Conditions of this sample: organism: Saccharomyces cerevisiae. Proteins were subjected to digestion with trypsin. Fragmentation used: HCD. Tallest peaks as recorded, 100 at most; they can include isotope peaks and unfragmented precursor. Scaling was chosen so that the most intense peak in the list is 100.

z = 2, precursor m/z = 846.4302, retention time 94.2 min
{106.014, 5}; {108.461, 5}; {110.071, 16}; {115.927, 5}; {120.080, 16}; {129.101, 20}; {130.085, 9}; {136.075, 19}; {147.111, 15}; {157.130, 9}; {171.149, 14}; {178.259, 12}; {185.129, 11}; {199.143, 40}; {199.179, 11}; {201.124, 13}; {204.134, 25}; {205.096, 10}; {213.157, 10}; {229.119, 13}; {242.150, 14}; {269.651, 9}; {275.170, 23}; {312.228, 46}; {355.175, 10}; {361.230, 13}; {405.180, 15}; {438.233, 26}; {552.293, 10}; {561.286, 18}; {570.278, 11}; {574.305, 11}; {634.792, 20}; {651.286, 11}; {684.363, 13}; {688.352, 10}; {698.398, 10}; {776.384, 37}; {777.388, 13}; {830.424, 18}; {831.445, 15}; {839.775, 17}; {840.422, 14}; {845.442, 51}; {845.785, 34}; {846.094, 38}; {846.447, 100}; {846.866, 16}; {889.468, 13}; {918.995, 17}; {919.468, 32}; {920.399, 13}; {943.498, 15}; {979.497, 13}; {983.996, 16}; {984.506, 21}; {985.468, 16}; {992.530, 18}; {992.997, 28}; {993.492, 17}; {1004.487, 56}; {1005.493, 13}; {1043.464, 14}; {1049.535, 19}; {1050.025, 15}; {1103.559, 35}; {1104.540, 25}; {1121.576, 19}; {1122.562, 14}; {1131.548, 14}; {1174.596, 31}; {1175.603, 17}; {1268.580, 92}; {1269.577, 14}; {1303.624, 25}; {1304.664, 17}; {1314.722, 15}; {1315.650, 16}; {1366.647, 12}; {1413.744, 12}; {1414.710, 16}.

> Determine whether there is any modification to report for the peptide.
No.

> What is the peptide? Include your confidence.
ALGFEAVDISDNELAK
Confidence in the match: 0.99

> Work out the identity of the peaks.
  120.080 imm. F
  129.101 y1-18
  130.085 y1-17
  147.111 y1
  185.129 b2
  201.124 y2-17
  242.150 b3
  405.180 GFEA internal
  552.293 y10^2
  776.384 y7
  777.388 y7 13C
  889.468 y8
  1004.487 y9
  1005.493 y9 13C
  1103.559 y10
  1174.596 y11
  1175.603 y11 13C
  1303.624 y12

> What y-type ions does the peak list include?
y1, y7, y8, y9, y10, y11 and y12.

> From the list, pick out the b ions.
b2 and b3.

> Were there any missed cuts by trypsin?
No missed cleavages.